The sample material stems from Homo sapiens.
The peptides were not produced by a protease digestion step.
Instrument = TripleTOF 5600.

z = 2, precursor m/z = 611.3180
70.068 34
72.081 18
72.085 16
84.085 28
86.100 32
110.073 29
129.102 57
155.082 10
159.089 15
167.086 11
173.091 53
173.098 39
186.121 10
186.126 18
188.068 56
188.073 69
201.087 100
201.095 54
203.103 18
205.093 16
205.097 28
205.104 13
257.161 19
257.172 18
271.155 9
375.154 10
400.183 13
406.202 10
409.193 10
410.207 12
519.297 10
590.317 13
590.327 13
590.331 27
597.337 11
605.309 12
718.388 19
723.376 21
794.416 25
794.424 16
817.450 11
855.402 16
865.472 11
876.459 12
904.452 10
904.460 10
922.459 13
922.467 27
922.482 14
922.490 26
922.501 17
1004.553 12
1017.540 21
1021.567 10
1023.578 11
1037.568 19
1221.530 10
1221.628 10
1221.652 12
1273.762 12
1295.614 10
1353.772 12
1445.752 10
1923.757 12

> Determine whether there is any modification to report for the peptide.
The answer is no.

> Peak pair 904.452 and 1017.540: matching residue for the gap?
It works out to 113.088, which fits leucine or isoleucine (L/I) (residue mass 113.084).

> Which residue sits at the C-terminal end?
The residue is tryptophan (W).

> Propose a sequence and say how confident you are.
AEVGAAGKGYLW
Match confidence: 99%

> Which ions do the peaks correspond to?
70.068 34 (n/a)
72.081 18 (V immonium)
72.085 16 (n/a)
84.085 28 (n/a)
86.100 32 (n/a)
110.073 29 (n/a)
129.102 57 (n/a)
155.082 10 (n/a)
159.089 15 (W immonium)
167.086 11 (n/a)
173.091 53 (a2)
173.098 39 (n/a)
186.121 10 (n/a)
186.126 18 (n/a)
188.068 56 (n/a)
188.073 69 (n/a)
201.087 100 (b2)
201.095 54 (n/a)
203.103 18 (n/a)
205.093 16 (n/a)
205.097 28 (y1)
205.104 13 (n/a)
257.161 19 (AGK internal)
257.172 18 (n/a)
271.155 9 (n/a)
375.154 10 (n/a)
400.183 13 (n/a)
406.202 10 (n/a)
409.193 10 (n/a)
410.207 12 (b5-H2O)
519.297 10 (n/a)
590.317 13 (n/a)
590.327 13 (n/a)
590.331 27 (n/a)
597.337 11 (n/a)
605.309 12 (n/a)
718.388 19 (n/a)
723.376 21 (y6)
794.416 25 (y7)
794.424 16 (n/a)
817.450 11 (n/a)
855.402 16 (n/a)
865.472 11 (y8)
876.459 12 (a10)
904.452 10 (b10)
904.460 10 (n/a)
922.459 13 (n/a)
922.467 27 (n/a)
922.482 14 (y9)
922.490 26 (n/a)
922.501 17 (n/a)
1004.553 12 (n/a)
1017.540 21 (b11)
1021.567 10 (n/a)
1023.578 11 (n/a)
1037.568 19 (n/a)
1221.530 10 (n/a)
1221.628 10 (precursor)
1221.652 12 (n/a)
1273.762 12 (n/a)
1295.614 10 (n/a)
1353.772 12 (n/a)
1445.752 10 (n/a)
1923.757 12 (n/a)

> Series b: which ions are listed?
b2, b10 and b11.

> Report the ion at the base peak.
That's b2 at m/z 201.087, in other words the first 2 residues (AE), charge 1+.